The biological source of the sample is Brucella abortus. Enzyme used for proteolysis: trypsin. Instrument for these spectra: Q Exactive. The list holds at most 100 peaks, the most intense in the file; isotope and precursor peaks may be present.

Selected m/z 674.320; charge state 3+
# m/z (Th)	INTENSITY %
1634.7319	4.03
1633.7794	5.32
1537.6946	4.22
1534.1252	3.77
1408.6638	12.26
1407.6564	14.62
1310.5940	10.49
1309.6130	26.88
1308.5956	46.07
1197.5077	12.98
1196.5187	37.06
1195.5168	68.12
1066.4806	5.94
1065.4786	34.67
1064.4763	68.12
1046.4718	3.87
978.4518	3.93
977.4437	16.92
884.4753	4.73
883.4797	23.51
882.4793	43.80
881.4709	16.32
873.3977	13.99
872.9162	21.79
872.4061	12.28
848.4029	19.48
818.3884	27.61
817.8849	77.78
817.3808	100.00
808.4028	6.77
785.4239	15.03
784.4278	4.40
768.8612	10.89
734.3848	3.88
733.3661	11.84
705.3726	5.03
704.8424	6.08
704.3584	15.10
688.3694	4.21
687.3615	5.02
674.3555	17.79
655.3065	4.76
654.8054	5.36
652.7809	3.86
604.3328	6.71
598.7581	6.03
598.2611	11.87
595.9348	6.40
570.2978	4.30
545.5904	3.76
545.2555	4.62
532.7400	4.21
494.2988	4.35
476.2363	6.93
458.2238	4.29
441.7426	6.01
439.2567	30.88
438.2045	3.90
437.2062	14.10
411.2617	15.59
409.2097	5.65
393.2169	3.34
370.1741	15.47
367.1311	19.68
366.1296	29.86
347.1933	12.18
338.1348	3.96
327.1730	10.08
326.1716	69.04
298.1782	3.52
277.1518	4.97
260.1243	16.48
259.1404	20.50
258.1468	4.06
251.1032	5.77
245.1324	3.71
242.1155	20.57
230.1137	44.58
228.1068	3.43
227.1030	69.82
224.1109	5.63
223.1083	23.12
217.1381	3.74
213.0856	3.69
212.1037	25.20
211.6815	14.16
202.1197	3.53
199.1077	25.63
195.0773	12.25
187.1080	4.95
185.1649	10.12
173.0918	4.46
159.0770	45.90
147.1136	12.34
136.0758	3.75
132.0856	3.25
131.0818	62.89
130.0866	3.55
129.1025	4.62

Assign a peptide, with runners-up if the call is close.
SATQPEVIMSEDEKEAEK
Certainty: 99%

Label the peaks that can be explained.
129.10: y1-H2O+, 130.09: y1-NH3+, 131.08: a2+, 132.09: a2+ M+1, 147.11: y1+, 159.08: b2+, 173.09: int(AT), 199.11: int(PE-CO), 202.12: int(TQ-CO), 212.10: int(TQ-H2O), 217.14: int(IM-CO), 227.10: int(PE), 228.11: int(PE) M+1, 230.11: int(TQ), 242.12: b3-H2O+, 245.13: int(IM), 258.15: y2-H2O+, 260.12: b3+, 326.17: int(PEV), 327.17: int(PEV) M+1, 347.19: y3+, 370.17: b4-H2O+, 439.26: int(PEVI), 458.22: y4-H2O+, 476.24: y4+, 532.74: y9++, 570.30: int(PEVIM), 598.26: y10++, 598.76: y10++ M+1, 604.33: y5+, 654.81: y11++, 655.31: y11++ M+1, 733.37: y6+, 768.86: y13++, 817.38: y14++, 817.88: y14++ M+1, 818.39: y14++ M+2, 848.40: y7+, 872.41: y15-H2O++, 873.40: b16++, 977.44: y8+, 978.45: y8+ M+1, 1046.47: y9-H2O+, 1064.48: y9+, 1065.48: y9+ M+1, 1066.48: y9+ M+2, 1195.52: y10+, 1196.52: y10+ M+1, 1308.60: y11+, 1407.66: y12+, 1408.66: y12+ M+1, 1633.78: y14+

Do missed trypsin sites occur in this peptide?
1, after K14.